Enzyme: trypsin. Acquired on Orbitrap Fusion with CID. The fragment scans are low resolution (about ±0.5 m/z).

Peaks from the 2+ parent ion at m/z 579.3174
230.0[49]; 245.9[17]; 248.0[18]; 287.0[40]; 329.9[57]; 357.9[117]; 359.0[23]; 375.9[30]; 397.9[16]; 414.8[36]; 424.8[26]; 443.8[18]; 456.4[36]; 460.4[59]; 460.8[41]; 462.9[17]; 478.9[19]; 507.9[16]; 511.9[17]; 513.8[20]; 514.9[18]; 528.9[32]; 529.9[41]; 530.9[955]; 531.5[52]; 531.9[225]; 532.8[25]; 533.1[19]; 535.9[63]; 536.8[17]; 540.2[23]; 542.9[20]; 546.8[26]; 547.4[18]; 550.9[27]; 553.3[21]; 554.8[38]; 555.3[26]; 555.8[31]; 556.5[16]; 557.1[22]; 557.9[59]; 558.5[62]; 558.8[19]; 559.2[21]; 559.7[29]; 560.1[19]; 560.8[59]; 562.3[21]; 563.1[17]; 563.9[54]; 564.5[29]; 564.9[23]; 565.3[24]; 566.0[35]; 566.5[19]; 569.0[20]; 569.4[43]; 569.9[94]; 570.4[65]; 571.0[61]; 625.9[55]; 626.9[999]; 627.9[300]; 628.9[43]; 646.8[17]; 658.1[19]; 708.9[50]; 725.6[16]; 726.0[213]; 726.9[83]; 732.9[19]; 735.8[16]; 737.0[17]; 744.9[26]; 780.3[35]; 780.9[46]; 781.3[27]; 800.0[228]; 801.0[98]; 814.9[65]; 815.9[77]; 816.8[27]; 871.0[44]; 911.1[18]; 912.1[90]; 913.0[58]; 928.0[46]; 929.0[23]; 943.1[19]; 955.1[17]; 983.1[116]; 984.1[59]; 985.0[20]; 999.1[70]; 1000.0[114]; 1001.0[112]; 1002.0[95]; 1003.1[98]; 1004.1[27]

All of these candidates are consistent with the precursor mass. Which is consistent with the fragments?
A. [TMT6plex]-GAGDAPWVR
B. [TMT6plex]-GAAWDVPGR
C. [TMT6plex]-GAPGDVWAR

C ([TMT6plex]-GAPGDVWAR). Matched b and y ion counts: 9 for A, 6 for B and 12 for C.

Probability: 0.85
Explained peaks: 287.0 b1, 329.9 a2, 357.9 b2, 359.0 b2 M+1, 414.8 y3-NH3, 530.9 y4, 569.9 precursor-H2O²⁺, 626.9 b5, 627.9 b5 M+1, 726.0 b6, 726.9 b6 M+1, 800.0 y7, 801.0 y7 M+1, 871.0 y8, 912.1 b7, 913.0 b7 M+1, 983.1 b8, 984.1 b8 M+1